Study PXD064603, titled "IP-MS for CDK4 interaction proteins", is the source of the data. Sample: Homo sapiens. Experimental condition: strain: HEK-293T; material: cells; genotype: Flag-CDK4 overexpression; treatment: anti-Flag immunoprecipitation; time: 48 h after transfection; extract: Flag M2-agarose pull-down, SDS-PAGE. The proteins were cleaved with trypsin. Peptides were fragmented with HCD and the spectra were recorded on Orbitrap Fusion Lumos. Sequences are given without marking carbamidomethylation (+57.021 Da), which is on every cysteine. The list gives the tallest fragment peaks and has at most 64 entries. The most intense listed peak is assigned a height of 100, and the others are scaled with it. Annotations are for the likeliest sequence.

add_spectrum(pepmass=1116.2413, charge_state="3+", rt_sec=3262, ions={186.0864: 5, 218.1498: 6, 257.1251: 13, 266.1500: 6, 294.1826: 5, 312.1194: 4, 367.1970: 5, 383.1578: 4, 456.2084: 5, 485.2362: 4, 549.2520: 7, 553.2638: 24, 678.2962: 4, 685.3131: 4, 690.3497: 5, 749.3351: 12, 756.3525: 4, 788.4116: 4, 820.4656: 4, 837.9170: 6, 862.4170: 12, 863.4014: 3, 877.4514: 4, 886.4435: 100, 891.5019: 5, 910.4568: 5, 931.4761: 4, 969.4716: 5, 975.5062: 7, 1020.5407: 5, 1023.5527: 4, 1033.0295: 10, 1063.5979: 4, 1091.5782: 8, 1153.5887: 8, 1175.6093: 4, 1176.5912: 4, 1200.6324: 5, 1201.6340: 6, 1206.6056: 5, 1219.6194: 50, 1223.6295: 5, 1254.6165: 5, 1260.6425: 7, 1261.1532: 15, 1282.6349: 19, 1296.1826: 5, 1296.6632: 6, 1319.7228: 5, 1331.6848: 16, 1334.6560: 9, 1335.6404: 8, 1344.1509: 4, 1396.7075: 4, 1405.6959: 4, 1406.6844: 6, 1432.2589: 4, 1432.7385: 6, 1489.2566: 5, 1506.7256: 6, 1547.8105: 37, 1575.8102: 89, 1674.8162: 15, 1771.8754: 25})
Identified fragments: 218.1498 (y2) | 549.2520 (y5) | 678.2962 (y6) | 749.3351 (y7) | 862.4170 (y8) | 975.5062 (y9) | 1219.6194 (y11) | 1334.6560 (y12) | 1405.6959 (y13) | 1506.7256 (y14) | 1674.8162 (y16) | 837.9170 (y16++) | 1771.8754 (y17) | 886.4435 (y17++) | 1033.0295 (y20++) | 1175.6093 (y22++) | 1260.6425 (y24++) | 1296.1826 (y25++) | 1331.6848 (y26++) | 1489.2566 (y29++) | 257.1251 (b3) | 485.2362 (b5) | 685.3131 (b7) | 756.3525 (b8) | 1153.5887 (b12) | 1282.6349 (b13) | 690.3497 (b14++) | 1575.8102 (b16) | 788.4116 (b16++) | 553.2638 (y10-NH3++) | 877.4514 (y17-H2O++) | 1223.6295 (y23-NH3++) | 1547.8105 (a16) | 186.0864 (int. GQ) | 266.1500 (int. PPA) | 294.1826 (int. PPV) | 367.1970 (int. PPAT) | 456.2084 (int. PATAD) | 1261.1532 (y24++ 13C)
ID: AGQLDAEAAGLREPPVPPATADPFLLAESDEAK
Probability: 90%
Modifications: none | Elemental formula: C147H232N38O51 | Calculated mass: 3345.6729 Da | Precursor error: +8.7 ppm | Intensity explained: 82% | Order not shown by the fragments: A1-Q3, A6-E7, G10-L11, P15-V16, P18-A19, P23-F24, S29-E31, A32-K33